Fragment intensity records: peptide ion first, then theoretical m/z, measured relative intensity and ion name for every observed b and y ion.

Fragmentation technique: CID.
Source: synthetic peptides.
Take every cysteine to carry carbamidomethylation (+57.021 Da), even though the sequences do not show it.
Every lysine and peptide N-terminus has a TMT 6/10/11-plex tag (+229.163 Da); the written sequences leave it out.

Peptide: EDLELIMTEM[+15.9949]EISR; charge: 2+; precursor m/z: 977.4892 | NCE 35
359.213 / 16 "b1"
375.235 / 13 "y3"
441.205 / 1 "y7(2+)"
474.240 / 100 "b2"
504.278 / 6 "y4"
563.268 / 2 "y9(2+)"
587.324 / 54 "b3"
619.810 / 3 "y10(2+)"
651.313 / 11 "y5"
684.331 / 1 "y11(2+)"
716.366 / 91 "b4"
740.873 / 1 "y12(2+)"
780.356 / 9 "y6"
798.386 / 4 "y13(2+)"
829.450 / 74 "b5"
881.403 / 20 "y7"
942.535 / 83 "b6"
1012.444 / 35 "y8"
1073.575 / 39 "b7"
1125.528 / 24 "y9"
1174.623 / 45 "b8"
1238.612 / 45 "y10"
1303.665 / 40 "b9"
1367.655 / 15 "y11"
1450.701 / 1 "b10"
1480.739 / 44 "y12"
1579.743 / 9 "b11"
1595.766 / 12 "y13"
1692.827 / 3 "b12"
1779.859 / 6 "b13"

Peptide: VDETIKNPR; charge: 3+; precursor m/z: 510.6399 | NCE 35
175.119 / 3 "y1"
272.172 / 9 "y2"
329.239 / 6 "b1"
372.240 / 5 "y4(2+)"
386.215 / 3 "y3"
428.782 / 6 "y5(2+)"
444.266 / 51 "b2"
479.306 / 35 "y6(2+)"
543.827 / 100 "y7(2+)"
573.308 / 49 "b3"
601.341 / 16 "y8(2+)"
629.874 / 65 "b7(2+)"
674.356 / 8 "b4"
678.400 / 18 "b8(2+)"
743.473 / 1 "y4"
787.440 / 2 "b5"

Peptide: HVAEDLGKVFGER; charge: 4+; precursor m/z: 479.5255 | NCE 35
175.119 / 2 "y1"
233.652 / 12 "b2(2+)"
254.629 / 3 "y4(2+)"
269.171 / 20 "b3(2+)"
322.197 / 1 "y6(3+)"
333.692 / 19 "b4(2+)"
361.183 / 7 "y3"
367.229 / 29 "b1"
378.899 / 3 "y8(3+)"
391.206 / 52 "b5(2+)"
417.242 / 1 "y9(3+)"
436.927 / 39 "b8(3+)"
447.748 / 10 "b6(2+)"
460.256 / 3 "y10(3+)"
466.298 / 18 "b2"
469.950 / 8 "b9(3+)"
508.251 / 18 "y4"
511.303 / 100 "y7(2+)"
516.958 / 1 "y12(3+)"
518.973 / 1 "b10(3+)"
537.335 / 10 "b3"
537.980 / 4 "b11(3+)"
567.845 / 36 "y8(2+)"
580.994 / 1 "b12(3+)"
607.320 / 9 "y5"
625.359 / 51 "y9(2+)"
654.887 / 4 "b8(2+)"
666.377 / 3 "b4"
689.880 / 73 "y10(2+)"
704.422 / 3 "b9(2+)"
725.399 / 16 "y11(2+)"
781.404 / 9 "b5"

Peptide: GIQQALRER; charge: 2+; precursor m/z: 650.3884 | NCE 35
287.192 / 9 "b1"
304.162 / 6 "y2"
400.276 / 11 "b2"
460.263 / 3 "y3"
498.811 / 26 "b7(2+)"
528.334 / 12 "b3"
563.333 / 61 "b8(2+)"
573.347 / 100 "y4"
644.384 / 2 "y5"
656.393 / 7 "b4"
727.430 / 16 "b5"
772.442 / 3 "y6"
840.514 / 16 "b6"
900.501 / 4 "y7"
996.615 / 11 "b7"
1013.585 / 2 "y8"
1125.658 / 56 "b8"

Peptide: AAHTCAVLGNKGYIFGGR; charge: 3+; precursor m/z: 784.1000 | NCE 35
289.162 / 2 "y3"
301.207 / 9 "b1"
305.679 / 4 "b4(2+)"
372.244 / 11 "b2"
385.694 / 7 "b5(2+)"
421.213 / 27 "b6(2+)"
436.230 / 7 "y4"
470.747 / 11 "b7(2+)"
509.303 / 11 "b3"
549.314 / 7 "y5"
555.800 / 7 "b9(2+)"
563.832 / 11 "y8(2+)"
610.351 / 9 "b4"
612.821 / 7 "b10(2+)"
620.854 / 2 "y9(2+)"
649.364 / 16 "y10(2+)"
705.906 / 11 "y11(2+)"
712.378 / 4 "y6"
755.441 / 40 "y12(2+)"
769.399 / 100 "y7"
770.382 / 76 "b5"
790.959 / 9 "y13(2+)"
791.450 / 20 "b11(2+)"
819.961 / 4 "b12(2+)"
841.419 / 16 "b6"
870.974 / 9 "y14(2+)"
901.493 / 20 "b13(2+)"
921.498 / 31 "y15(2+)"
940.487 / 11 "b7"
958.035 / 31 "b14(2+)"
990.028 / 22 "y16(2+)"
1025.546 / 22 "y17(2+)"
1031.569 / 18 "b15(2+)"
1053.571 / 22 "b8"
1060.080 / 4 "b16(2+)"
1088.590 / 49 "b17(2+)"
1110.593 / 4 "b9"
1126.657 / 2 "y8"
1224.636 / 4 "b10"
1240.700 / 4 "y9"
1297.721 / 16 "y10"
1410.806 / 18 "y11"

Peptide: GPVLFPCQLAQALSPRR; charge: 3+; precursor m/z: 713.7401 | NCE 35
258.156 / 6 "y4(2+)"
287.192 / 5 "b1"
350.217 / 2 "y6(2+)"
384.244 / 2 "b2"
414.246 / 3 "y7(2+)"
428.273 / 4 "y3"
449.764 / 5 "y8(2+)"
483.313 / 15 "b3"
506.307 / 7 "y9(2+)"
515.305 / 9 "y4"
570.336 / 9 "y10(2+)"
596.397 / 40 "b4"
628.389 / 6 "y5"
650.351 / 1 "y11(2+)"
699.426 / 43 "y6"
743.465 / 100 "b5"
772.412 / 8 "y13(2+)"
827.485 / 7 "y7"
828.954 / 8 "y14(2+)"
840.518 / 2 "b6"
898.522 / 9 "y8"
927.014 / 43 "y16(2+)"
983.051 / 59 "b16(2+)"
1000.549 / 6 "b7"
1011.606 / 3 "y9"
1128.607 / 13 "b8"
1139.664 / 1 "y10"
1241.691 / 5 "b9"
1312.729 / 5 "b10"
1396.748 / 2 "y12"
1511.824 / 1 "b12"
1711.940 / 1 "b14"

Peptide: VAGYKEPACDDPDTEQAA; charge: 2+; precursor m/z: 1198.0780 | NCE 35
400.276 / 3 "b2"
457.297 / 2 "b3"
620.361 / 2 "b4"
717.894 / 4 "b9(2+)"
731.321 / 16 "y7"
775.408 / 26 "b10(2+)"
832.921 / 100 "b11(2+)"
846.348 / 4 "y8"
881.448 / 3 "b12(2+)"
888.401 / 1 "y14(2+)"
938.961 / 54 "b13(2+)"
977.618 / 10 "b5"
989.485 / 7 "b14(2+)"
1033.962 / 1 "y17(2+)"
1054.006 / 28 "b15(2+)"
1106.661 / 29 "b6"
1118.036 / 38 "b16(2+)"
1121.405 / 3 "y10"
1153.554 / 38 "b17(2+)"
1274.751 / 5 "b8"
1289.495 / 9 "y12"
1418.538 / 1 "y13"
1434.781 / 1 "b9"
1549.808 / 15 "b10"
1664.835 / 37 "b11"
1995.880 / 1 "y16"